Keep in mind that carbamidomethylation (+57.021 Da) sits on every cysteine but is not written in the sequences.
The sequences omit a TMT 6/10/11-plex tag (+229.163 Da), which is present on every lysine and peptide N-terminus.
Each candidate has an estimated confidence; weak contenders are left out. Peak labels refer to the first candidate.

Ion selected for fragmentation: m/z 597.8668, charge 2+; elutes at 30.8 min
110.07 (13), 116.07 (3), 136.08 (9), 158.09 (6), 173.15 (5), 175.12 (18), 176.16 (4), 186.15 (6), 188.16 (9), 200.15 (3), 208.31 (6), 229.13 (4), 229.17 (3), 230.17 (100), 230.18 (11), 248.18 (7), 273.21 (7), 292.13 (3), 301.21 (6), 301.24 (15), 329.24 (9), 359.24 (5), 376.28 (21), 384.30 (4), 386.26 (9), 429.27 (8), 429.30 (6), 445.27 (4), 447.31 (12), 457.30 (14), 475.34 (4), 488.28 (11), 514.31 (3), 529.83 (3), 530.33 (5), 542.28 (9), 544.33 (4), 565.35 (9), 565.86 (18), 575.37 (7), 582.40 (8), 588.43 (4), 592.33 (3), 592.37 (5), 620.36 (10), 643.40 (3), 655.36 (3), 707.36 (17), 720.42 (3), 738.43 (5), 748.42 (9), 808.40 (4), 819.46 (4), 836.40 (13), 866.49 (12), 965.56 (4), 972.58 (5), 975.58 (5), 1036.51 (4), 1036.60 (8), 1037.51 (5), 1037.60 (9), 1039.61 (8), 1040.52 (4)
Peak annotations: imm Y 136.08, cleaved tag 230.17, int(GAY) 292.13, a1 301.24, b1 329.24, y1 376.28, b2 386.26, a3 429.30, y2 447.31, b3 457.30, y3 575.37, a4 592.37, b4 620.36, y4-18 720.42, y4 738.43, b5 748.42, b6 819.46, y6 866.49
Candidate: VGAYQAK (99%)
Mods: only the fixed ones; Theoretical neutral mass: 1193.7174 Da; Error: +1.4 ppm; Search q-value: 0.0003; Source protein: Nucleolar protein 9 (NOP9, Q86U38); Location: 415-421; Protein's organism: Homo sapiens; Residues whose order the peaks leave open: none

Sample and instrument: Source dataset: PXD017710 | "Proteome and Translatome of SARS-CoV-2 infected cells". The sample was taken from Homo sapiens. Experimental condition: run type: fraction series; material: cells; fraction: 5. Digestion of the proteins employed trypsin. Spectra were recorded on Q Exactive HF using HCD fragmentation.